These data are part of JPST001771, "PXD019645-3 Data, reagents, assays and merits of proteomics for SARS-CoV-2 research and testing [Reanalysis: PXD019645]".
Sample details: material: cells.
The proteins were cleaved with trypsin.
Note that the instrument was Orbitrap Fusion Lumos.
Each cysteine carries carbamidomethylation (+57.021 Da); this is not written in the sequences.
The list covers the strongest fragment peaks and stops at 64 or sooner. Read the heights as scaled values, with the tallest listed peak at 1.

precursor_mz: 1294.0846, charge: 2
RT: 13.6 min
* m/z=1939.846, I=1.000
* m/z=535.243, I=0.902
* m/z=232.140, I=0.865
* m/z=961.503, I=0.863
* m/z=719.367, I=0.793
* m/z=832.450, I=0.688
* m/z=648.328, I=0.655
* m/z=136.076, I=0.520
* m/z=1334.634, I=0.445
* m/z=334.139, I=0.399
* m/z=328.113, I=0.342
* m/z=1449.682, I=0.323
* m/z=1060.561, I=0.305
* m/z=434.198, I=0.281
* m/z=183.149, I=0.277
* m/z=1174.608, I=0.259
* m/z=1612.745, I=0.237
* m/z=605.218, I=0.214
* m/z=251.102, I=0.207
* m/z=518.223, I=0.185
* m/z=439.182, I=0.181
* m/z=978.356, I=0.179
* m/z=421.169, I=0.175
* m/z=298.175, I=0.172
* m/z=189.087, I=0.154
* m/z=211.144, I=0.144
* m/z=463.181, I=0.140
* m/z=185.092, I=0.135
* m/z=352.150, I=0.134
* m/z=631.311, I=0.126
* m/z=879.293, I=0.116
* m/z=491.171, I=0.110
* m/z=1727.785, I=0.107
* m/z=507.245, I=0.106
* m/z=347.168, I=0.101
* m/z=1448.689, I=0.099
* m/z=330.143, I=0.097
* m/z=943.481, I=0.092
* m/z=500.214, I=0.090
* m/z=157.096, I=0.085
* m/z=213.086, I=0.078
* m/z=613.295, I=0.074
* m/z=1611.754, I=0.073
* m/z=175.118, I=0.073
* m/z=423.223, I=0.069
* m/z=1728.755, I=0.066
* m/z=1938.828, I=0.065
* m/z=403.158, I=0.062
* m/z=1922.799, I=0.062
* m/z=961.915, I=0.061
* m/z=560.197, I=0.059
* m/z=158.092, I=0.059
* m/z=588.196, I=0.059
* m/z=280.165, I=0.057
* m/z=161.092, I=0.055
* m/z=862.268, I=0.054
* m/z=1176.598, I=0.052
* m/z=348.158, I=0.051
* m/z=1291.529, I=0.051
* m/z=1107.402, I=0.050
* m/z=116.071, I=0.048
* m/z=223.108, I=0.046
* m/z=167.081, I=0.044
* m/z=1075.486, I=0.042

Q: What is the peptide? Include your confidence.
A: STYSPLPDDYNCNVELALTSDGR - near certain

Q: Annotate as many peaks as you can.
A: y1 175.118, y2 232.140, y3 347.168, y4 434.198, y5 535.243, y6 648.328, y7 719.367, y8 832.450, y9 961.503, y10 1060.561, y11 1174.608, y12 1334.634, y13 1448.689, y14 1611.754, y17 1938.828, b2 189.087, b3 352.150, b4 439.182, b17 1939.846, y1-NH3 158.092, y3-NH3 330.143, y9-H2O 943.481, b3-H2O 334.139, b4-H2O 421.169, b5-H2O 518.223, b6-H2O 631.311, b17-NH3 1922.799, a2 161.092, int(SP-CO) 157.096, int(SP-H2O) 167.081, int(PL-CO) 183.149, int(SP) 185.092, int(PL) 211.144, int(PD) 213.086, int(YS-CO) 223.108, int(YS) 251.102, int(SPL-H2O) 280.165, int(SPL) 298.175, int(PDD) 328.113, int(PLPD) 423.223, int(PDDYN) 605.218, Imm-Y 136.076

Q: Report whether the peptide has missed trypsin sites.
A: There are none.

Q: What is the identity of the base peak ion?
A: m/z 1939.846 is b17: the first 17 residues (STYSPLPDDYNCNVELA), charge 1+.

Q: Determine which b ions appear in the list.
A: b2, b3, b4 and b17.